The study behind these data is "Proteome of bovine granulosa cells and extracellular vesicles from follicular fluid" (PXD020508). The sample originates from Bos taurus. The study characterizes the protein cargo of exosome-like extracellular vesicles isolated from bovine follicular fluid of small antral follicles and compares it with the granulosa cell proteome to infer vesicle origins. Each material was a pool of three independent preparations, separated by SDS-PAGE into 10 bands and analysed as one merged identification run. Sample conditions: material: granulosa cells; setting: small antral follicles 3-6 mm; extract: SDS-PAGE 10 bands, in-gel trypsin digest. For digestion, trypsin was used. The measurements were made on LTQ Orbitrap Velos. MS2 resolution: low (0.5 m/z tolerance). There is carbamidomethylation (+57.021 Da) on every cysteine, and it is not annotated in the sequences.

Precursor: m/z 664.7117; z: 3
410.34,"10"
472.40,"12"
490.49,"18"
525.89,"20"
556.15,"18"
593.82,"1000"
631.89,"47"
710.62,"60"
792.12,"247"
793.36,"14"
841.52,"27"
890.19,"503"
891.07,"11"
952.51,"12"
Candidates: {"VNPVYVGNVAWAHILALR": "secure, 99%"}
Backbone bonds with an ion: 5 of 17; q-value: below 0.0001; Measured neutral mass: 1991.113 Da
Fragment annotation: {"593.82": "y16^3+", "890.19": "y16^2+", "792.12": "y14^2+", "710.62": "y13^2+", "631.89": "y17^3+", "841.52": "y15^2+", "410.34": "b4"}